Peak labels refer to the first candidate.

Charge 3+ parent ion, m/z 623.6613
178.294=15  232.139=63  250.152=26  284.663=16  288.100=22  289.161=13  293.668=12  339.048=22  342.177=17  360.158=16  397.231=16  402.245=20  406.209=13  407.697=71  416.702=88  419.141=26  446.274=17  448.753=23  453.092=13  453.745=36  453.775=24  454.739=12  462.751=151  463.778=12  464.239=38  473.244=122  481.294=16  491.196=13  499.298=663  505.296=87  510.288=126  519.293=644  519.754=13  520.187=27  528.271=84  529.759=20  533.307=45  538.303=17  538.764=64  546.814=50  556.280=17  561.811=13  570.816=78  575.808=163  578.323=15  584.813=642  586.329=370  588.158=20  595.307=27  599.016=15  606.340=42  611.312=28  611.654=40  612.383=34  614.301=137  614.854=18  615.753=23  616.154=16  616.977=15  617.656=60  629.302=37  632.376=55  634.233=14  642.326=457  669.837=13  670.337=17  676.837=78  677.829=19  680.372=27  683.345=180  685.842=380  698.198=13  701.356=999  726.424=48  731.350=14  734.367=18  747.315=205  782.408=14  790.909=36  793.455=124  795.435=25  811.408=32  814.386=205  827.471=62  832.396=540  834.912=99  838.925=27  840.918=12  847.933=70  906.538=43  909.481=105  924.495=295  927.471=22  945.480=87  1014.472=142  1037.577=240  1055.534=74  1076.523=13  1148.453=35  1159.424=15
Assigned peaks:
mz,ion
289.161,y2 +NR
402.245,y3 +L
499.298,y4 +P
250.152,y4++
586.329,y5 +S
293.668,y5++
701.356,y6 +D
832.396,y7 +M
416.702,y7++
945.480,y8 +L
473.244,y8++
1076.523,y9 +M
538.764,y9++
595.307,y10++ +L
680.372,b6
793.455,b7 +L
397.231,b7++
924.495,b8 +M
462.751,b8++
1037.577,b9 +L
519.293,b9++
584.813,b10++ +M
642.326,b11++ +D
685.842,b12++ +S
734.367,b13++ +P
790.909,b14++ +L
847.933,b15++ +N
284.663,y5-H2O++
683.345,y6-H2O
342.177,y6-H2O++
814.386,y7-H2O
407.697,y7-H2O++
927.471,y8-H2O
464.239,y8-H2O++
529.759,y9-H2O++
453.745,b8-H2O++
510.288,b9-H2O++
575.808,b10-H2O++
676.837,b12-H2O++
838.925,b15-H2O++
617.656,p-H2O+++
360.158,int. LMD
491.196,int. MLMD
Ranking:
* ITHQSLLMLMDSPLNR | firm
Monoisotopic mass: 1867.9648 Da; Precursor mass error: -1.5 ppm; Cleavages seen: 10 of 15; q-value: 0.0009; Protein's organism: Mus musculus; Measured neutral mass: 1867.962 Da; Peptide ends: one end was not made by the enzyme; Stretches of unproven order: I1-L6

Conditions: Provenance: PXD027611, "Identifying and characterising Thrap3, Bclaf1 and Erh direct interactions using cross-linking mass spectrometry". The specimen is from Mus musculus. Sample conditions: strain: mouse embryonic stem cells; material: nuclear extract; treatment: DSSO cross-linking; extract: anti-ARID1A immunoprecipitation, high-pH reversed-phase fractionated. Protease: trypsin. Peptides were fragmented with CID and the spectra were recorded on Orbitrap Fusion Lumos.